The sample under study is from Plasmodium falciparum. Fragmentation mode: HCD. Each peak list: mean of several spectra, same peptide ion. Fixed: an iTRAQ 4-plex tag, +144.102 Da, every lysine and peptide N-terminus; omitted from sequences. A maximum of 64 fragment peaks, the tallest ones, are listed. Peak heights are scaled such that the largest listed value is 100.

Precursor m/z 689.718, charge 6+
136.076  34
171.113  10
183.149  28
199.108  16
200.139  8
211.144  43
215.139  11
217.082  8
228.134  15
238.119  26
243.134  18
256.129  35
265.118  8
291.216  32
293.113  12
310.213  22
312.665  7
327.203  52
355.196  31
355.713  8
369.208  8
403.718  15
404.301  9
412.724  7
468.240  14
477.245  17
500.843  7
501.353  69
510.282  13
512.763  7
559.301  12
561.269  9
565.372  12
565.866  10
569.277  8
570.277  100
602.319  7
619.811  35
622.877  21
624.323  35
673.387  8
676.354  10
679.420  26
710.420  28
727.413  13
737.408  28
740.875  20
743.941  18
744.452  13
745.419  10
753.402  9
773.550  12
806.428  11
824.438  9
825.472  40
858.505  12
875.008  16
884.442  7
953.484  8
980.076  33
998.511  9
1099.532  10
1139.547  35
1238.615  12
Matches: {"HLDNLSEADVLELNIPTGVPLVYELDENLKPIK": "99%"}
Modifications: only the fixed ones | Molecular formula: C179[13C]9H306N43[15N]3O57 | Matched intensity: 83%
Peak annotations: Y immonium (136.076); int PT-CO (171.113); int IP-CO (183.149); int PT (199.108); int NL-CO (200.139); int IP (211.144); int LE-CO (215.139); int SE (217.082); int NL (228.134); int PTG-H2O (238.119); int LE (243.134); int PTG (256.129); int YE-CO (265.118); y1 (291.216); int YE (293.113); int VPL (310.213); b4^2 (312.665); int PTGV (355.196); b5^2 (369.208); b6-H2O^2 (403.718); y2 (404.301); b6^2 (412.724); b7-H2O^2 (468.240); b7^2 (477.245); y6^2 (500.843); y3 (501.353); b3 (510.282); b8^2 (512.763); b9-H2O^2 (561.269); b9^2 (570.277); int PLVYE (602.319); b10^2 (619.811); y8^2 (622.877); b4 (624.323); b11^2 (676.354); y9^2 (679.420); b5 (737.408); b12^2 (740.875); y10^2 (743.941); y10^2+i (744.452); y4 (773.550); b6-H2O (806.428); b6 (824.438); y11^2 (825.472); y12^2 (875.008); b7 (953.484); y14^2 (980.076); b9 (1139.547); b10 (1238.615)